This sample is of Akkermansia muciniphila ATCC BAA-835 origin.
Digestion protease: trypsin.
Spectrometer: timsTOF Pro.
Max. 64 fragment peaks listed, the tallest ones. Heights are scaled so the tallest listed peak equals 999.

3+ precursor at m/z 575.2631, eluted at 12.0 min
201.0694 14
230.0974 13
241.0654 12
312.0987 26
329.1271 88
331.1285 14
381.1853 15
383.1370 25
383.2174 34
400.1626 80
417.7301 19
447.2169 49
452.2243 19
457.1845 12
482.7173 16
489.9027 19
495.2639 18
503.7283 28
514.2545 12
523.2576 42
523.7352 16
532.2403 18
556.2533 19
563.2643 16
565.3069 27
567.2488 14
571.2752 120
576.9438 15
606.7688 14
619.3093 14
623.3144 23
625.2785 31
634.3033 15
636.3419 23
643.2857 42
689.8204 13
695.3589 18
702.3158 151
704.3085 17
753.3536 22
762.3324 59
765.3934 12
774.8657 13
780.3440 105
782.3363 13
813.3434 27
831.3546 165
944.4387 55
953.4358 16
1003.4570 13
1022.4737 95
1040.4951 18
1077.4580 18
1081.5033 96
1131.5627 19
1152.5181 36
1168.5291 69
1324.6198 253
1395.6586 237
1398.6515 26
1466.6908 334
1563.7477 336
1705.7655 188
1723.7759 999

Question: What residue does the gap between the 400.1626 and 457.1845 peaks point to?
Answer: It works out to 57.0219, which fits glycine (G) (residue mass 57.0215).

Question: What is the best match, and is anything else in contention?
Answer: C(cam)PAAGVSHIEMGMAHR (99%)

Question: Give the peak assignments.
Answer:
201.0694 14 none
230.0974 13 a2
241.0654 12 none
312.0987 26 none
329.1271 88 b3
331.1285 14 none
381.1853 15 int(GVSH)
383.1370 25 none
383.2174 34 y3
400.1626 80 b4
417.7301 19 none
447.2169 49 b9^2
452.2243 19 none
457.1845 12 b5
482.7173 16 none
489.9027 19 none
495.2639 18 none
503.7283 28 none
514.2545 12 y4
523.2576 42 none
523.7352 16 none
532.2403 18 none
556.2533 19 b6
563.2643 16 none
565.3069 27 none
567.2488 14 none
571.2752 120 y5
576.9438 15 none
606.7688 14 none
619.3093 14 none
623.3144 23 none
625.2785 31 b7-18
634.3033 15 y11^2
636.3419 23 none
643.2857 42 b7
689.8204 13 y13-17^2
695.3589 18 none
702.3158 151 y6
704.3085 17 none
753.3536 22 none
762.3324 59 b8-18
765.3934 12 none
774.8657 13 none
780.3440 105 b8
782.3363 13 none
813.3434 27 y7-18
831.3546 165 y7
944.4387 55 y8
953.4358 16 none
1003.4570 13 none
1022.4737 95 b10
1040.4951 18 none
1077.4580 18 none
1081.5033 96 y9
1131.5627 19 none
1152.5181 36 none
1168.5291 69 y10
1324.6198 253 y12
1395.6586 237 y13
1398.6515 26 none
1466.6908 334 y14
1563.7477 336 y15
1705.7655 188 none
1723.7759 999 prec

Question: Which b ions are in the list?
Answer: b3, b4, b5, b6, b7, b8, b9 and b10.

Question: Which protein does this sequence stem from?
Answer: oxoglutarate dehydrogenase (succinyl-transferring) (Amuc_1693, B2UM67), residues 229 to 244.

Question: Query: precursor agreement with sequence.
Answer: The theoretical value, m/z 575.2657, yields a relative error of -4.5 ppm.

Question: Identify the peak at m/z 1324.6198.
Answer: The signal at m/z 1324.6198 corresponds to y12, namely the last 12 residues (GVSHIEMGMAHR), charge 1+.